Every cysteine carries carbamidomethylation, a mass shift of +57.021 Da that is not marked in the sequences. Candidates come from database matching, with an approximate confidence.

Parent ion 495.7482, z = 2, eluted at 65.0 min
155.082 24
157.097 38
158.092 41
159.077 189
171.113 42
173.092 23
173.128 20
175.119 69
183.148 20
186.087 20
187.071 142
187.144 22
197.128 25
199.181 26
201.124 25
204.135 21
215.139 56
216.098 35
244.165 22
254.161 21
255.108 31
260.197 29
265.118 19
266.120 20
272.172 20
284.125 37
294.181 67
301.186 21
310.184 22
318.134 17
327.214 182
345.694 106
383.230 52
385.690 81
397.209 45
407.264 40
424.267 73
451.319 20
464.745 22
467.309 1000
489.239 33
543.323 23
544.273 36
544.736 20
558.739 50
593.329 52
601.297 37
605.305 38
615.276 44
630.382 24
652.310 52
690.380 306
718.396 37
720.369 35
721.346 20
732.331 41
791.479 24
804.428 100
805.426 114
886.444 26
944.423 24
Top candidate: GENPGELFK 0.99
PTMs: none; Theoretical neutral mass: 989.4818 Da; Precursor error: +0.0 ppm; Bond coverage: 5 of 8; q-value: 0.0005; Source protein: Transcription antitermination protein NusB (nusB, O66530); Taxon: Aquifex aeolicus; Observed mass: 989.482 Da; Residues the ladder does not order: G1-E2, G5-E6, F8-K9
Identified fragments:
690.380 y6+
159.077 a2+
187.071 b2+
345.694 y6++
804.428 y7+
294.181 y2+
593.329 y5+
397.209 internal-PGEL
407.264 y3+
284.125 internal-PGE
544.273 internal-PGELF

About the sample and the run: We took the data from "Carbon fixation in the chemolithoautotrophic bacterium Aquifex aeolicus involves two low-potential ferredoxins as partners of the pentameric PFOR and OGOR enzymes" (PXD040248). The sample under study is from Aquifex aeolicus. Recorded for this sample: strain: VF5; material: cells; medium: SME mineral medium with thiosulfate under H2/CO2; time: late exponential phase; extract: total protein extract (5% SDS), S-Trap digestion. The digestion used trypsin. Run on Q Exactive, fragmented with HCD.